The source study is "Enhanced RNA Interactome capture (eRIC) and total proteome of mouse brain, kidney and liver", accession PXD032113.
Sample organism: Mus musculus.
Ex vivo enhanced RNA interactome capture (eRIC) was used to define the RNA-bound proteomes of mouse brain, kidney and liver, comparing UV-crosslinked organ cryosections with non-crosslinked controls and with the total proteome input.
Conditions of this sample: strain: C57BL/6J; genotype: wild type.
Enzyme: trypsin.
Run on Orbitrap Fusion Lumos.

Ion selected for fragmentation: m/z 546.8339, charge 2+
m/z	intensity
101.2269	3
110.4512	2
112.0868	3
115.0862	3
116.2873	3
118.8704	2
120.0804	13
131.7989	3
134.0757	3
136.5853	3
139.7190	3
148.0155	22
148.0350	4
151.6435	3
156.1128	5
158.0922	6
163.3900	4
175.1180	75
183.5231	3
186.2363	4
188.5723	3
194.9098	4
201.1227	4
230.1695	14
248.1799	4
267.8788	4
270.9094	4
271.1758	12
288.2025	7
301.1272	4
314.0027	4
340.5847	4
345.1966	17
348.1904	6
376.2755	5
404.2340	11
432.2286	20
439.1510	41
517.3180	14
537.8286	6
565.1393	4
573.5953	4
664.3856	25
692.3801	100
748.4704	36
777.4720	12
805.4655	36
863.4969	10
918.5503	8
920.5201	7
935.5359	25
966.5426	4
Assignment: [TMT6plex]-DSLFILR
Match confidence: very likely
PTMs: a TMT 6/10/11-plex tag on the N-terminus
Chemical formula: C48[13C]4H86N11[15N]O13
Theoretical neutral mass: 1091.6542 Da
Explained intensity: 68%
Backbone bonds with an ion: 5 of 6
Protein: Nesprin-1 (Syne1, Q6ZWR6)
Interpreted peaks:
101.2269	3	?
110.4512	2	?
112.0868	3	imm. R-NH3
115.0862	3	?
116.2873	3	?
118.8704	2	?
120.0804	13	imm. F
131.7989	3	?
134.0757	3	?
136.5853	3	?
139.7190	3	?
148.0155	22	?
148.0350	4	?
151.6435	3	?
156.1128	5	?
158.0922	6	y1-NH3+
163.3900	4	?
175.1180	75	y1+
183.5231	3	?
186.2363	4	?
188.5723	3	?
194.9098	4	?
201.1227	4	internal SL
230.1695	14	cleaved tag
248.1799	4	?
267.8788	4	?
270.9094	4	?
271.1758	12	y2-NH3+
288.2025	7	y2+
301.1272	4	?
314.0027	4	?
340.5847	4	?
345.1966	17	b1+
348.1904	6	internal SLF
376.2755	5	?
404.2340	11	a2+
432.2286	20	b2+
439.1510	41	?
517.3180	14	a3+
537.8286	6	precursor-H2O++
565.1393	4	?
573.5953	4	?
664.3856	25	a4+
692.3801	100	b4+
748.4704	36	y6+
777.4720	12	a5+
805.4655	36	b5+
863.4969	10	?
918.5503	8	b6+
920.5201	7	?
935.5359	25	?
966.5426	4	?